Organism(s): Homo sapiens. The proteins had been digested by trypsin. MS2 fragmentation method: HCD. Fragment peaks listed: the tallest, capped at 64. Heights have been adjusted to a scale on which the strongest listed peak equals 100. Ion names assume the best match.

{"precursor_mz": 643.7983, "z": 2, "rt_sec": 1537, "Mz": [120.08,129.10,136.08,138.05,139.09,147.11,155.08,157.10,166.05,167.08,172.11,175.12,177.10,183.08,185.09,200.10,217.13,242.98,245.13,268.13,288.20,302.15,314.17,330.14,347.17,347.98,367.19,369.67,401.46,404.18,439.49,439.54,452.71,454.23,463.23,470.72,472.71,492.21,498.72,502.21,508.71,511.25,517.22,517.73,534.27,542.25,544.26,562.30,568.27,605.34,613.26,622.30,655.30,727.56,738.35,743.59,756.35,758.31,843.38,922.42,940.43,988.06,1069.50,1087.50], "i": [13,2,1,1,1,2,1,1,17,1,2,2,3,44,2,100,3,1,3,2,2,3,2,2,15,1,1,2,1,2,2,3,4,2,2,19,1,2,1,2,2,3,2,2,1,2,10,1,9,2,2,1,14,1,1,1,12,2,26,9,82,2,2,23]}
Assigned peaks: [(147.11, "y1"), (367.19, "y3"), (454.23, "y4"), (511.25, "y5"), (568.27, "y6"), (655.30, "y7"), (756.35, "y8"), (843.38, "y9"), (940.43, "y10"), (470.72, "y10 2+"), (1087.50, "y11"), (544.26, "y11 2+"), (200.10, "b2"), (347.17, "b3"), (129.10, "y1-H2O"), (369.67, "y8-H2O 2+"), (922.42, "y10-H2O"), (183.08, "b2-NH3"), (330.14, "b3-NH3"), (172.11, "a2"), (157.10, "internal PS-CO"), (167.08, "internal PS-H2O"), (185.09, "internal PS"), (217.13, "internal FP-CO"), (245.13, "internal FP"), (120.08, "immonium F"), (136.08, "immonium Y")]
Best candidate: AQFPSTSGGSGYK
Est. probability: 99%
Modified residues: none | Error: -9.2 ppm | Protein: Zinc finger CCHC domain-containing protein 12 (ZCCHC12, Q6PEW1) | Species: Homo sapiens | Residues the ladder does not order: A1-Q2, G11-Y12